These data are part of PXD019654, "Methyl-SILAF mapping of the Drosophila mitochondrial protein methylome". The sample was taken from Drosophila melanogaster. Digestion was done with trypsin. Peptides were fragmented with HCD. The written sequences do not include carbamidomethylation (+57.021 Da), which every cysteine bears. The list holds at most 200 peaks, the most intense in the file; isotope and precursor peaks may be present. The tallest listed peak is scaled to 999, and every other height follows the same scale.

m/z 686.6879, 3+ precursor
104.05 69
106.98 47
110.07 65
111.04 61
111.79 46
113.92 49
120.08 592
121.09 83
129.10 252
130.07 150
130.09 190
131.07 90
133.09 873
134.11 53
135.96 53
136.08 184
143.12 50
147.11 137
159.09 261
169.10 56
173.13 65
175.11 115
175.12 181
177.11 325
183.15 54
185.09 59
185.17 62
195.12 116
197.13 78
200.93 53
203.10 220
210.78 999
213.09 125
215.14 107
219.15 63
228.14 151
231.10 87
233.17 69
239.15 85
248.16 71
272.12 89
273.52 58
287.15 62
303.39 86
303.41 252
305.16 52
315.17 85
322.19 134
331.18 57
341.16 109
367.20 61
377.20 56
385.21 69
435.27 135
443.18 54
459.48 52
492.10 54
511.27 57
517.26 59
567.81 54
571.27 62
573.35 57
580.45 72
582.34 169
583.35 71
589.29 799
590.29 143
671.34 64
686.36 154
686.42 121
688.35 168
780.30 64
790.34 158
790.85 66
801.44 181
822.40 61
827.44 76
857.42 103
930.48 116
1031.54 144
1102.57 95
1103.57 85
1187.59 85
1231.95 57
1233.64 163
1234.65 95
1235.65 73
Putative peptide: TTSINPGWVATEIVPDETK, probability 99%
Modified residues: none
Elemental formula: C91H144N22O32
Precursor mass error: +4.9 ppm
Bonds covered: 13 of 18
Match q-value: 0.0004
Fragment ions: 129.10 y1-H2O+ | 130.09 y1-NH3+ | 147.11 y1+ | 159.09 imm. W | 175.11 a2+ | 185.09 b2-H2O+ | 203.10 b2+ | 248.16 y2+ | 272.12 b3-H2O+ | 315.17 SIN internal | 341.16 PGW internal | 377.20 y3+ | 385.21 b4-H2O+ | 443.18 PDET internal | 511.27 PGWVA internal | 517.26 b5+ | 571.27 y5-H2O+ | 589.29 y5+ | 590.29 y5+ iso1 | 671.34 b7+ | 688.35 y6+ | 801.44 y7+ | 857.42 b8+ | 930.48 y8+ | 1031.54 y9+ | 1102.57 y10+ | 1103.57 y10+ iso1